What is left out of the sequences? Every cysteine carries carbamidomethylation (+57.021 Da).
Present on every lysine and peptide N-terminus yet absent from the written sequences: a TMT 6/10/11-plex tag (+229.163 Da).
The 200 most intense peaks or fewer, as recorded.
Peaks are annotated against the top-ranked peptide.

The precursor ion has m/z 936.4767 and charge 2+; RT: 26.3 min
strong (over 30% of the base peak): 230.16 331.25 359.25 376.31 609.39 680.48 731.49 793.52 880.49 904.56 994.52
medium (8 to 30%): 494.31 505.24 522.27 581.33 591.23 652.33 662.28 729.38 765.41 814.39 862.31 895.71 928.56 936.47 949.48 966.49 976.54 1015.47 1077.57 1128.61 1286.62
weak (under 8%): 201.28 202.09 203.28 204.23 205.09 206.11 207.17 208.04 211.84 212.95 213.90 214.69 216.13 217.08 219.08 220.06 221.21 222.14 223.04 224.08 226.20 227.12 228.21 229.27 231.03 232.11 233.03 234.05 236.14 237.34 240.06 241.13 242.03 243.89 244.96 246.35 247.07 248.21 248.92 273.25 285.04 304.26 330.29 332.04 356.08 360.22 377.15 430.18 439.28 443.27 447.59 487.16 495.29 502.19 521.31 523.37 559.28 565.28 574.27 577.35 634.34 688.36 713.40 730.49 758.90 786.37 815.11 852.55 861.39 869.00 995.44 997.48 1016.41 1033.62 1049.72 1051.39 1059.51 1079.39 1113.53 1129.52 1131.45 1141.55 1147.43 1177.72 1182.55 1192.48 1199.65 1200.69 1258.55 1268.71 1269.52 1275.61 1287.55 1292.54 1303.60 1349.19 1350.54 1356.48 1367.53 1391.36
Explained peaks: y1 = 376.31, y3 = 634.34, y4 = 731.49, b1 = 359.25, b2 = 522.27, b3 = 609.39, b4 = 680.48, b5 = 793.52, b6 = 880.49, b7 = 994.52, b8 = 1141.55, y4-H2O = 713.40, y5-NH3 = 861.39, b3-H2O = 591.23, b4-H2O = 662.28, b7-H2O = 976.54, a1 = 331.25, a2 = 494.31, a3 = 581.33, a4 = 652.33, a5 = 765.41, a6 = 852.55, a7 = 966.49, y2 or b2-NH3 = 505.24, b1 13C = 360.22, y1 13C = 377.15, b2 13C = 523.37, b7 13C = 995.44
Best hit: EYSALSNM(+15.99)PEEK
Certainty: very high
Other contenders: nothing close
Calculated monoisotopic mass: 1870.9388 Da; Matched intensity: 54%; Organism: Mus musculus

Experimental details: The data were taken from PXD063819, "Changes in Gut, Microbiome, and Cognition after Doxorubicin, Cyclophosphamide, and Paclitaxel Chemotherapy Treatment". Sample organism: Mus musculus. The sample was digested using trypsin. Recorded on Orbitrap Eclipse. Fragment tolerance: 0.5 m/z.